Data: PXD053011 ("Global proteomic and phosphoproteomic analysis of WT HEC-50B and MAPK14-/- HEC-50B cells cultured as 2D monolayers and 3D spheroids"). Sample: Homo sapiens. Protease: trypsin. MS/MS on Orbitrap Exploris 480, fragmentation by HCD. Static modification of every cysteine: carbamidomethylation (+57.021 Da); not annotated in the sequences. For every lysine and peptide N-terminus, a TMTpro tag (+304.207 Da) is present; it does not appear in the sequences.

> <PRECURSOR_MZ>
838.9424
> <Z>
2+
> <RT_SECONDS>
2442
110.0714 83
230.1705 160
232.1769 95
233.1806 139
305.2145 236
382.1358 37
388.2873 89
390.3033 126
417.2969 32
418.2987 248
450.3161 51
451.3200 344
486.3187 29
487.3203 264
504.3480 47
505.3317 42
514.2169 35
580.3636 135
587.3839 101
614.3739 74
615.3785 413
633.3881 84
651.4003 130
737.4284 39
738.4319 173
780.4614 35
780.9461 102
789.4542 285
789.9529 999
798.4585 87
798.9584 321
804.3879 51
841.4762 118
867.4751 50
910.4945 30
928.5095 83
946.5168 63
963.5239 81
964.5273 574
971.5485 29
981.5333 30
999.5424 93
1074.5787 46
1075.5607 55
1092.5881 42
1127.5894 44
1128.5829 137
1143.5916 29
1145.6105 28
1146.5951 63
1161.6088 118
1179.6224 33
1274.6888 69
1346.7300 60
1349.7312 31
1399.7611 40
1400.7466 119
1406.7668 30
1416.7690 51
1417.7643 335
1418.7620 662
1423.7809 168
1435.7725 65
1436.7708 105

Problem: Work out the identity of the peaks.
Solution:
451.3200,y1
580.3636,y2
651.4003,y3
738.4319,y4
867.4751,y5
964.5273,y6
1092.5881,y7
418.2987,b1
633.3881,y3-H2O
946.5168,y6-H2O
1074.5787,y7-H2O
1075.5607,y7-NH3
1161.6088,y8-H3PO4
487.3203,b2-H3PO4
615.3785,b3-H3PO4
841.4762,b5-H3PO4
928.5095,b6-H3PO4
999.5424,b7-H3PO4
1128.5829,b8-H3PO4
390.3033,a1
789.9529,precursor-H3PO4²⁺
514.2169,internal-PESAE
305.2145,whole tag

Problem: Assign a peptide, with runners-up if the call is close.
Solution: LS[Phospho]QPESAEK
Confidence: secure, 99%

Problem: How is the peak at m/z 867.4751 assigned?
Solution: The annotation at m/z 867.4751 is y5, which stands for the last 5 residues (ESAEK), charge 1+.

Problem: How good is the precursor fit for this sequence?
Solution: The computed m/z is 838.9412; the error is therefore +1.4 ppm.

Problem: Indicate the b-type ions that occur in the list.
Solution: b1.

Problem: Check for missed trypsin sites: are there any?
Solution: No, none.